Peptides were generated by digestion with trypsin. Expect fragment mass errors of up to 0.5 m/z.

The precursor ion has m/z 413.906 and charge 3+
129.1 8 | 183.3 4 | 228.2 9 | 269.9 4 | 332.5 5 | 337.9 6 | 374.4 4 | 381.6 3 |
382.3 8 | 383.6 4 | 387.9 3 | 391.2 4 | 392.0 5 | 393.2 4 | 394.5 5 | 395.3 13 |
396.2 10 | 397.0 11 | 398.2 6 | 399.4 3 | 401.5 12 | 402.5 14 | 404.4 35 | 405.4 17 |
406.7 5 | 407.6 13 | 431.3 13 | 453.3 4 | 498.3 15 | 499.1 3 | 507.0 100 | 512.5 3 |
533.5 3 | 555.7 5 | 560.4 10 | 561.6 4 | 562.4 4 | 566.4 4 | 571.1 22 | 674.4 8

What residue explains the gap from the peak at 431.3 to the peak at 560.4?
That is a gap of 129.1, so it matches glutamate (E) (residue mass 129.0).

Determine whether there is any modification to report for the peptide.
No modification to report.

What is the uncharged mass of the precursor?
The neutral mass is 1238.696 Da, from (m/z − 1.00728) × 3.

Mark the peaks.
[(374.4, "y4"), (431.3, "y5 +G"), (560.4, "y6 +E"), (674.4, "y7 +N"), (337.9, "y7²⁺"), (394.5, "y8²⁺ +I"), (507.0, "y10²⁺ +PQ"), (571.1, "y11²⁺ +K"), (228.2, "b2 +VK"), (566.4, "b5 +PQI"), (129.1, "y1-H2O")]

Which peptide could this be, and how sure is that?
VKPQINEGGGIK (confident)

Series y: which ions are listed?
y4, y5, y6, y7, y8, y10 and y11.